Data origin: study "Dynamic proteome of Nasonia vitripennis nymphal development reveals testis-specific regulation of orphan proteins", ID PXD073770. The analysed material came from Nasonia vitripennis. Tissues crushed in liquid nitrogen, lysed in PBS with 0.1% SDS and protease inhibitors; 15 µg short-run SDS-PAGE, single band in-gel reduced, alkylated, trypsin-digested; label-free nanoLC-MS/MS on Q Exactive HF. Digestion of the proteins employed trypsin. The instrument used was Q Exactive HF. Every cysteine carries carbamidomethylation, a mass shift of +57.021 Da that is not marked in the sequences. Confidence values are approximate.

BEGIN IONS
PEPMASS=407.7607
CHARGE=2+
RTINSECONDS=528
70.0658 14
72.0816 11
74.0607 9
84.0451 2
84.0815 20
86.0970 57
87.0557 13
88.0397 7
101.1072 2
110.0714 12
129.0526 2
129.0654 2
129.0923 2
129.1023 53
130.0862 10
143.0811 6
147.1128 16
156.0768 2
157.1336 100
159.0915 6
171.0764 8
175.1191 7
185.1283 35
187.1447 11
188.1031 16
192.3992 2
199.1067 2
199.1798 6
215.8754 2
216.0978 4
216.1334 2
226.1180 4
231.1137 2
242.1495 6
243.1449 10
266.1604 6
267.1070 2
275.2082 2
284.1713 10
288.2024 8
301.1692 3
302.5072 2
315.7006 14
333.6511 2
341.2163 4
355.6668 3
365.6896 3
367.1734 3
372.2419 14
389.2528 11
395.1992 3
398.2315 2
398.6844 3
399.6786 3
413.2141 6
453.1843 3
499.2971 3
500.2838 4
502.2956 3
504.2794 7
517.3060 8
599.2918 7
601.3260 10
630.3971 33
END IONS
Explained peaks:
147.1128: y1 +K
275.2082: y2 +K
389.2528: y3 +N
517.3060: y4 +Q
630.3971: y5 +L
315.7006: y5++
372.2419: y6++ +I
185.1283: b2 +AI
129.1023: y1-H2O
130.0862: y1-NH3
499.2971: y4-H2O
500.2838: y4-NH3
157.1336: a2
242.1495: internal LQ
243.1449: internal NK
84.0451: imm Q-NH3
84.0815: imm K-NH3
86.0970: imm L/I
87.0557: imm N
101.1072: imm K
Best match: AILQNKK, probability 99%
Modified residues: none; Formula: C36H67N11O10; Mass error: -0.5 ppm; Intensity explained: 64%; Bonds covered: 6 of 6; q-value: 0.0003; Protein: Alpha-galactosidase (100117222, A0A7M7LJT6); Taxon: Nasonia vitripennis; Measured neutral mass: 813.507 Da; Order not fixed by the main ion series: none